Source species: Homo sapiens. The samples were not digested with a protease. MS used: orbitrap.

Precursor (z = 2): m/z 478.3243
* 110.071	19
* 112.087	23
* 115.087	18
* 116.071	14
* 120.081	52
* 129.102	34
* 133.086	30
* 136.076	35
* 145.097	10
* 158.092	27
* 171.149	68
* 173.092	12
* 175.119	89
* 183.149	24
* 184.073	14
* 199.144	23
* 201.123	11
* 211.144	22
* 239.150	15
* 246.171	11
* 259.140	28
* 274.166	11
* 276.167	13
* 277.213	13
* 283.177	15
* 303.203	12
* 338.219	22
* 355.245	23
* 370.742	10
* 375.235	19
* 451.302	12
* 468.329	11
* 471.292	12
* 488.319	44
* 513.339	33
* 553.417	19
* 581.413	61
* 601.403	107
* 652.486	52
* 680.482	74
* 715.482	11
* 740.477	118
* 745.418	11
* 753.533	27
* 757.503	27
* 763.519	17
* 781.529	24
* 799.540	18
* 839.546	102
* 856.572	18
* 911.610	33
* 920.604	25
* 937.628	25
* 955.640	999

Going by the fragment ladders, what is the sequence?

The precursor ion at m/z 478.3243 carries charge 2+, so its neutral mass is 954.634 Da.

Take water plus a proton (19.018) as the start and read the y series from the C-terminus:
y1 175.119: +156.101 = R
y2 276.167: +101.048 = T
y3 375.235: +99.068 = V
y4 488.319: +113.084 = L/I
y5 601.403: +113.084 = L/I
y6 757.503: +156.100 = R
y7 856.572: +99.069 = V
Spacing between the final y ion and MH+: 99.07 = V

b ladder, starting at 1.007 for a proton, read from the N-terminus:
b2 199.144: +198.137 = tentatively V + V
b3 355.245: +156.101 = R
b4 468.329: +113.084 = L/I
b5 581.413: +113.084 = L/I
b6 680.482: +99.069 = V
b7 781.529: +101.047 = T
Between the last b ion and the whole peptide (MH+ - H2O): 156.10 = R

Peptide match VVRLLVTR; calc. mass 954.634 Da. Note that the steps do not separate L from I.

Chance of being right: 0.99
Peak annotations: y1 at 175.12 | y2 at 276.17 | y3 at 375.24 | y4 at 488.32 | y5 at 601.40 | y6 at 757.50 | y7 at 856.57 | b2 at 199.14 | b3 at 355.25 | b4 at 468.33 | b5 at 581.41 | b6 at 680.48 | b7 at 781.53 | y1-NH3 at 158.09 | y2-NH3 at 259.14 | y4-NH3 at 471.29 | y6-NH3 at 740.48 | y6-NH3++ at 370.74 | y7-NH3 at 839.55 | b3-NH3 at 338.22 | b4-NH3 at 451.30 | b7-H2O at 763.52 | a2 at 171.15 | a5 at 553.42 | a6 at 652.49 | a7 at 753.53 | parent at 955.64 | Imm-R-NH3 at 112.09